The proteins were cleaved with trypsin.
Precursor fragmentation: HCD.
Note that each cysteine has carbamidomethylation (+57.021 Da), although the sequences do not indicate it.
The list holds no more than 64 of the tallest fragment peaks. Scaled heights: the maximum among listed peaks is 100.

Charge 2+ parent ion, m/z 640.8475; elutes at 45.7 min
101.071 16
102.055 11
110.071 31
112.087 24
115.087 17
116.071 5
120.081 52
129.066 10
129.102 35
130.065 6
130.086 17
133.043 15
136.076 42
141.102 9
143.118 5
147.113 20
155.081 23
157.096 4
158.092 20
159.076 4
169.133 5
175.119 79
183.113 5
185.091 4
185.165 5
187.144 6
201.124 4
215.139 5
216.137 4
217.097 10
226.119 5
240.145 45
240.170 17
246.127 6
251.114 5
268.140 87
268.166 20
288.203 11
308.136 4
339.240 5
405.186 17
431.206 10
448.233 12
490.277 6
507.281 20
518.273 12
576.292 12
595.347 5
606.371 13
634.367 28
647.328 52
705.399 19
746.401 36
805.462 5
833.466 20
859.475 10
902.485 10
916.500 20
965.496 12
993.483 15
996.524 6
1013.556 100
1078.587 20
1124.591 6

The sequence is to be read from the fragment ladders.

Precursor m/z 640.8475, charge 2+, neutral mass 1279.680 Da.

The y series is read from the C-terminus and starts from water plus a proton (19.018):
y1 175.119: +156.101 = R
y2 288.203: +113.084 = L/I
y3 448.233: +160.030 = C(+57.02)
y4 576.292: +128.059 = Q
y5 647.328: +71.036 = A
y6 746.401: +99.073 = V
y7 859.475: +113.074 = L/I
y8 916.500: +57.025 = G
y9 1013.556: +97.056 = P
Beyond the last y ion, up to the whole peptide (MH+): 267.13 = a gap (residues unknown)

Start at 1.007 (a proton) and follow the b series from the N-terminus:
b(n) 268.140: +267.133 = a gap (residues unknown)
b(n) 634.367: +366.227 = a gap (residues unknown)
b(n) 705.399: +71.032 = A
b(n) 833.466: +128.067 = Q
b(n) 993.483: +160.017 = C(+57.02)
Step from the last b ion to MH+ less water: 269.19 = a gap that fits L/I + R (order open)

These singly charged ions give only part of the sequence: <gap 267.133>PGLVAQCLR. Any L could be I.

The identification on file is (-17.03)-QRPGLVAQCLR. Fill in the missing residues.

267.133: (-17.03)-QR, 267.133 by calculation
The peptide's calculated mass is 1279.682 Da.

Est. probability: 99%
Peak identities: y9 (1013.56); b2 (268.14); y1 (175.12); y5 (647.33); a2 (240.15); y6 (746.40); b6 (634.37); imm. R-NH3 (112.09); int PG (155.08); y8 (916.50); int PGL (268.17); b8 (833.47); y1-NH3 (158.09); y9++ (507.28); b7 (705.40); b4-NH3 (405.19); imm. Q (101.07); imm. C(cam) (133.04); b9 (993.48); a6 (606.37); y3 (448.23); y4 (576.29); b5-NH3 (518.27); a9 (965.50); y2 (288.20); y7 (859.48); y3-NH3 (431.21); y9-NH3 (996.52); a8 (805.46); b2-NH3 (251.11)